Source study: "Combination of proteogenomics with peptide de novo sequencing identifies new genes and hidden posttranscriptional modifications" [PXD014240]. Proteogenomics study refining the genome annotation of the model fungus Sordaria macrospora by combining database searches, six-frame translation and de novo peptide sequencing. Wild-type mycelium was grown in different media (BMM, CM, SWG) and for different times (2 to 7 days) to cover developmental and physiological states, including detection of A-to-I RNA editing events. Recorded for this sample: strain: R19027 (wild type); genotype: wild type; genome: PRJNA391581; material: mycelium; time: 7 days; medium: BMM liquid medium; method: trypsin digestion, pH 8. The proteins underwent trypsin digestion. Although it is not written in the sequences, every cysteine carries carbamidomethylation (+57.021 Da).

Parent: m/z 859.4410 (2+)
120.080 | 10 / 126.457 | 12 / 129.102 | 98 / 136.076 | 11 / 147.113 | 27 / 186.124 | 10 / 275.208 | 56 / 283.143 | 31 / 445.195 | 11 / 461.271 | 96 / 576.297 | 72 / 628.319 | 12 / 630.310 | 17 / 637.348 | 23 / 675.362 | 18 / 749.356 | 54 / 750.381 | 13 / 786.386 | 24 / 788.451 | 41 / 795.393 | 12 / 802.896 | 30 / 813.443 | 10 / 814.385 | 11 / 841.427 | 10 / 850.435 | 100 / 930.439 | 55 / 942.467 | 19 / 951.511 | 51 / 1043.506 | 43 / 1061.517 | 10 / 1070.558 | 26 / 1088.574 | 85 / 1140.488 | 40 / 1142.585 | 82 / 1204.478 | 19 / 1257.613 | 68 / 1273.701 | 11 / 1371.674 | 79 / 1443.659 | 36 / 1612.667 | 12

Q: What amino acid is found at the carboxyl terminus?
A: Lysine [K].

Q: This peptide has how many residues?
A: Peptide length = 15 residues.

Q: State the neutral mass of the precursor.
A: 1716.867 Da, found by subtracting 1.00728 from the m/z and multiplying the difference by 2.

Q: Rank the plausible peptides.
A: LSEDGKHYIVN[Deamidated]GEKK
Estimated probability: 99%

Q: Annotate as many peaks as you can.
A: 129.10 = y1-H2O | 136.08 = immonium Y | 147.11 = y1 | 186.12 = internal GK | 275.21 = y2 | 445.20 = b4 | 461.27 = y4 | 576.30 = y5 | 630.31 = b6 | 637.35 = y11++ | 675.36 = y6 | 749.36 = b7-H2O | 750.38 = y13-H2O++ | 786.39 = b14++ | 788.45 = y7 | 802.90 = y14++ | 850.44 = prec-H2O++ | 930.44 = b8 | 951.51 = y8 | 1043.51 = b9 | 1070.56 = y9-H2O | 1088.57 = y9 | 1142.59 = b10 | 1257.61 = b11 | 1273.70 = y11 | 1371.67 = y12-NH3 | 1443.66 = b13

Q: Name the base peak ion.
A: The peak at m/z 850.435 belongs to prec-H2O++, i.e. the whole peptide after loss of water.

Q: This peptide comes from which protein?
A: Cytochrome b5 heme-binding domain-containing protein (SMACR_08743, A0A8S9A0V0), residues 279 to 293.

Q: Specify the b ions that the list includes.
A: b4, b6, b8, b9, b10, b11, b13 and b14.